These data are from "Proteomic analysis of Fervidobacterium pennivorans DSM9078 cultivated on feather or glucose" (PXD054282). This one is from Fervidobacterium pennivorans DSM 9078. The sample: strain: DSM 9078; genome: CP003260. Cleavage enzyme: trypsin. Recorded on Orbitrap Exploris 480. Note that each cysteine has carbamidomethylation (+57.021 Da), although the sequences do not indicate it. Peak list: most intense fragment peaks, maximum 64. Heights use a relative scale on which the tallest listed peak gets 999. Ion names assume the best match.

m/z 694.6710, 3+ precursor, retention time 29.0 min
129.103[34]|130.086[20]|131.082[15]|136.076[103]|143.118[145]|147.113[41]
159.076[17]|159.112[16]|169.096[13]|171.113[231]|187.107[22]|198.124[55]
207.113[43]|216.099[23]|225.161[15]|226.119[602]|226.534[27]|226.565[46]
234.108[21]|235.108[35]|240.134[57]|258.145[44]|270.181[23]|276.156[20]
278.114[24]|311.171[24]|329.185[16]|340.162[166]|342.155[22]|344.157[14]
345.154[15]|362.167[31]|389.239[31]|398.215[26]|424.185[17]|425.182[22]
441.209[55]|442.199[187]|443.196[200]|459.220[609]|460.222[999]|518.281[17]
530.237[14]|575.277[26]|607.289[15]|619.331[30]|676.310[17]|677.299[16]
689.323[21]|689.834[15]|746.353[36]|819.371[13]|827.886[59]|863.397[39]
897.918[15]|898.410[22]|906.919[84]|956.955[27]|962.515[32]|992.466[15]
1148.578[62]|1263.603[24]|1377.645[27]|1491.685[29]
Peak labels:
171.113,b2
143.118,a2
136.076,Imm-Y
906.919,y16++
1148.578,y10
827.886,y14++
258.145,y2-H2O
147.113,y1
863.397,y15++
746.353,y13++
129.103,y1-H2O
962.515,y8
389.239,y3
619.331,y5
1491.685,y13
1377.645,y12
1263.603,y11
270.181,b3
898.410,y16-NH3++
689.323,y12++
276.156,y2
130.086,y1-NH3
518.281,y4
897.918,y16-H2O++
819.371,y14-NH3++
Peptide call: VAVSAYNNDGESQKTELEK
Confidence in the match: 99%
Modified residues: none
Calculated mass: 2080.9913 Da
Precursor error: -0.1 ppm
Explained intensity: 25%
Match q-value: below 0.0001
Protein: GLUG motif-containing protein (Ferpe_1998, H9UEV3)
Location: 428-446
Species: Fervidobacterium pennivorans
Stretches of unproven order: V1-A2, G10-E11, S12-K14